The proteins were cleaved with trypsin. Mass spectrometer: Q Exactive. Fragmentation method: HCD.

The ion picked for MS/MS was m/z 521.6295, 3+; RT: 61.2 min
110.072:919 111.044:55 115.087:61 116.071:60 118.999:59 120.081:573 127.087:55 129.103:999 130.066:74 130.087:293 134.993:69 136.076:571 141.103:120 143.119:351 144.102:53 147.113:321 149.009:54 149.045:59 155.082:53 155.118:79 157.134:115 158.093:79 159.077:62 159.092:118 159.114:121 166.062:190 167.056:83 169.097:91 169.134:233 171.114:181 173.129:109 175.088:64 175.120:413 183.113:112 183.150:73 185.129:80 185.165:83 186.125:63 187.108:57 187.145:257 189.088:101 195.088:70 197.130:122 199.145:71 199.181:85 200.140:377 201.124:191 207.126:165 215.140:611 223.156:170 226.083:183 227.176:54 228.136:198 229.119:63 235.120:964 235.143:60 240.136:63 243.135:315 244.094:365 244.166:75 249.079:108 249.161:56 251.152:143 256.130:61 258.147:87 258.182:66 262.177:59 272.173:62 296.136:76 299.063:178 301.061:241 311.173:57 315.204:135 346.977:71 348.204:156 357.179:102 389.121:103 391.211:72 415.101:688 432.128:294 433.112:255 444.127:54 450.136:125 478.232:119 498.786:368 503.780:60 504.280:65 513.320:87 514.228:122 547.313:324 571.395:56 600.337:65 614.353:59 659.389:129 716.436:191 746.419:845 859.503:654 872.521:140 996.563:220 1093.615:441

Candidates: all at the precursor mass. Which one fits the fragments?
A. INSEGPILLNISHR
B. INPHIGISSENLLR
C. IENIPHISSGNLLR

Pick C, IENIPHISSGNLLR.

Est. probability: 99%
Interpreted peaks: y1 175.120, y6 659.389, y7 746.419, y8 859.503, y9 996.563, y9(2+) 498.786, y10 1093.615, y10(2+) 547.313, b2 243.135, b3 357.179, y1-17 158.093, a2 215.140, IPH internal 348.204, imm H 110.072